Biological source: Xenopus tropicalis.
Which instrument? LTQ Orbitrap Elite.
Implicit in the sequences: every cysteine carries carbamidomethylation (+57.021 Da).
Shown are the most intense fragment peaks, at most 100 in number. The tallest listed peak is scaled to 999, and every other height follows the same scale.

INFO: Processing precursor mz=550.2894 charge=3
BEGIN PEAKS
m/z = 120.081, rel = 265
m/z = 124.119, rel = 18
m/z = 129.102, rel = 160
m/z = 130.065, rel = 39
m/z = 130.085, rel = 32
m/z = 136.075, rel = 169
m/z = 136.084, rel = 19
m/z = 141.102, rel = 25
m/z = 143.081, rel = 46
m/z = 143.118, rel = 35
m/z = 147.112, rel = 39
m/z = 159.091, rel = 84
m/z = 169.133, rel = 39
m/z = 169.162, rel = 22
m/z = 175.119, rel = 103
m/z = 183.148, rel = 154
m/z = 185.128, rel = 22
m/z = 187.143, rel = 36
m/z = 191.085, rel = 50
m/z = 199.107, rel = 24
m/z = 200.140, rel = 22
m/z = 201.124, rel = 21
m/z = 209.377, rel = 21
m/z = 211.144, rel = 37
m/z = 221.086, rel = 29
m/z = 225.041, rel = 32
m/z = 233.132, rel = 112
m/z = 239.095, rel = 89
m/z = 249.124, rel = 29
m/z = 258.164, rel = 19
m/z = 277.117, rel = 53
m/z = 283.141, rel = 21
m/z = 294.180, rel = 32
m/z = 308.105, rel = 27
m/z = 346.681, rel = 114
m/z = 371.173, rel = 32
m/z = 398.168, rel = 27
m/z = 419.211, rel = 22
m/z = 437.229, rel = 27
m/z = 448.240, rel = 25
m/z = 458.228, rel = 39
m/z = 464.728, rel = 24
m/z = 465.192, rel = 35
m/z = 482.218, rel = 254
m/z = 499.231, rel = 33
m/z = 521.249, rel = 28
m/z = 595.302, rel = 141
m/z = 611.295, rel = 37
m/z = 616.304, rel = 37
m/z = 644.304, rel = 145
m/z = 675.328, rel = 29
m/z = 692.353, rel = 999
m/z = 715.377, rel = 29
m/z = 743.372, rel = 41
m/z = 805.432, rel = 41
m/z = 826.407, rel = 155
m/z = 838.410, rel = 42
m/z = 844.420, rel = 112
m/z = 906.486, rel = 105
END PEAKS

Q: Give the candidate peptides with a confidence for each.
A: KAEEWVTLPICFR, 0.99

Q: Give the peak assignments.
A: F immonium (120.081), W immonium (159.091), y1 (175.119), int. LP-CO (183.148), b2 (200.140), int. VT (201.124), int. LP (211.144), int. CF (308.105), y5²⁺ (346.681), int. PIC (371.173), b4 (458.228), y3-NH3 (465.192), y3 (482.218), y4 (595.302), a5 (616.304), b5 (644.304), y5-NH3 (675.328), y5 (692.353), a6 (715.377), b6 (743.372), y6 (805.432), b7-H2O (826.407), b7 (844.420), y7 (906.486)

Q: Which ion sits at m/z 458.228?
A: The peak at m/z 458.228 is the ion b4, which here means the first 4 residues (KAEE), charge 1+.

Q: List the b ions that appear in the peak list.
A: b2, b4, b5, b6 and b7.

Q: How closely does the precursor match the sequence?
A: The calculated value is m/z 550.2887, and the resulting error is +1.3 ppm.